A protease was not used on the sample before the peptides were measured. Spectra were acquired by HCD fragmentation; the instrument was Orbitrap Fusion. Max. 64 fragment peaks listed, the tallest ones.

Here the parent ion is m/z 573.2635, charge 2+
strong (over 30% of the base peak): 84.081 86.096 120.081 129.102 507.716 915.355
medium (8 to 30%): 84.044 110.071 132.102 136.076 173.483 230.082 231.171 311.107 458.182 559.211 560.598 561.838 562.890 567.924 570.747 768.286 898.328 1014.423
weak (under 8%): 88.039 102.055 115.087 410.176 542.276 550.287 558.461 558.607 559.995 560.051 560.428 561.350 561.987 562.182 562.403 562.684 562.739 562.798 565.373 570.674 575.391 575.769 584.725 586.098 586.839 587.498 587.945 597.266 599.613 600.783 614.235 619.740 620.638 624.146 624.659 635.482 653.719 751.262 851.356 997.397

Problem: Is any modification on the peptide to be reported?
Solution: Yes. Modification list: oxidation on M2.

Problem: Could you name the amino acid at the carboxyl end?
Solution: Leucine or isoleucine, L/I.

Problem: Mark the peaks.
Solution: 132.102 = y1 +L | 231.171 = y2 +V | 311.107 = b2 +YM[Oxidation] | 410.176 = b3 +V | 768.286 = b6 +EDN | 915.355 = b7 +F | 1014.423 = b8 +V | 751.262 = b6-NH3 | 851.356 = b7-CH4SO | 898.328 = b7-NH3 | 997.397 = b8-NH3 | 84.044 = imm(E-H2O) | 86.096 = imm(L/I) | 88.039 = imm(D) | 102.055 = imm(E) | 120.081 = imm(F) | 136.076 = imm(Y)

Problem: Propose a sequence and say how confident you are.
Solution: YM[Oxidation]VEDNFVL
Estimated probability: 0.99

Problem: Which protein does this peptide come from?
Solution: Serine/threonine-protein kinase WNK3 (WNK3, Q9BYP7), residues 788 to 796.

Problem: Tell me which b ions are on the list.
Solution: b2, b3, b6, b7 and b8.

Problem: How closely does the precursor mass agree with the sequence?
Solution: Since the calculated m/z is 573.2628, the error works out to +1.2 ppm.